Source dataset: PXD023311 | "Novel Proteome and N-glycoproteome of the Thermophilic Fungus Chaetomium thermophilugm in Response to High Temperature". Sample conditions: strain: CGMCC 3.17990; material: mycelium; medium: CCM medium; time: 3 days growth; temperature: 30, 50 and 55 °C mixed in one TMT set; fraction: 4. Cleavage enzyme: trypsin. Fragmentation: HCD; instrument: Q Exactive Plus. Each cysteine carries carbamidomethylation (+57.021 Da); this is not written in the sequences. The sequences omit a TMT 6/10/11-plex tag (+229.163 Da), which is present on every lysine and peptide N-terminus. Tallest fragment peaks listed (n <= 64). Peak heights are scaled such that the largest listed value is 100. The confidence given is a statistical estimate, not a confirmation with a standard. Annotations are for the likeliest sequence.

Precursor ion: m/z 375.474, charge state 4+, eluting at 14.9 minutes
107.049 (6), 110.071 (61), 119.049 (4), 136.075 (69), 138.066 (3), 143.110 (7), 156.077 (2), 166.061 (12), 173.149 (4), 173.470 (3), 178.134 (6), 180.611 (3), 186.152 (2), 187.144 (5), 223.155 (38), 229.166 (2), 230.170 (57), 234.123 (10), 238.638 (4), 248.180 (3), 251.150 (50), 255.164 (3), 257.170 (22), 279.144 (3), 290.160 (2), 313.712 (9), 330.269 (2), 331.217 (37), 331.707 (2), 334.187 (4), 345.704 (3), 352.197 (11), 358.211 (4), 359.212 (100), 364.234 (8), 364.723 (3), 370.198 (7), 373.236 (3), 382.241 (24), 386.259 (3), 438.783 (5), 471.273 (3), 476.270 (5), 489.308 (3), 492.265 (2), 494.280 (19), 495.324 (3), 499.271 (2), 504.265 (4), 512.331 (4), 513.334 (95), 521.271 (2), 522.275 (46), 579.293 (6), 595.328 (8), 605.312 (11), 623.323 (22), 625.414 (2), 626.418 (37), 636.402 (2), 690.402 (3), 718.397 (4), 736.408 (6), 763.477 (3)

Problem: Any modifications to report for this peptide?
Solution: Nope.

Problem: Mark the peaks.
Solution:
513.33 → y2 +HK
257.17 → y2 2+
626.42 → y3 +L
313.71 → y3 2+
763.48 → y4 +H
382.24 → y4 2+
255.16 → y4 3+
438.78 → y5 2+ +I
489.31 → y6 2+ +T
359.21 → b1 +E
522.28 → b2 +Y
623.32 → b3 +T
736.41 → b4 +I
495.32 → y2-H2O
504.27 → b2-H2O
605.31 → b3-H2O
718.40 → b4-H2O
331.22 → a1
494.28 → a2
595.33 → a3
223.16 → internal-IH-CO
251.15 → internal-IH
334.19 → internal-TIH-H2O
352.20 → internal-TIH
364.23 → internal-IHL
110.07 → imm H
136.08 → imm Y
230.17 → cleaved tag

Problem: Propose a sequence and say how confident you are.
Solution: {"EYTIHLHK": "confident"}

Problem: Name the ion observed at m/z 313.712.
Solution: The identity of the m/z 313.712 peak is y3 2+: the last 3 residues (LHK), charge 2+.

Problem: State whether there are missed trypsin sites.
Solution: No, none.

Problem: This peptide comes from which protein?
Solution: Putative 60S ribosomal protein (CTHT_0059140, G0SD68, Chaetomium thermophilum), residues 19 to 26.

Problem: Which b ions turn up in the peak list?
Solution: b1, b2, b3 and b4.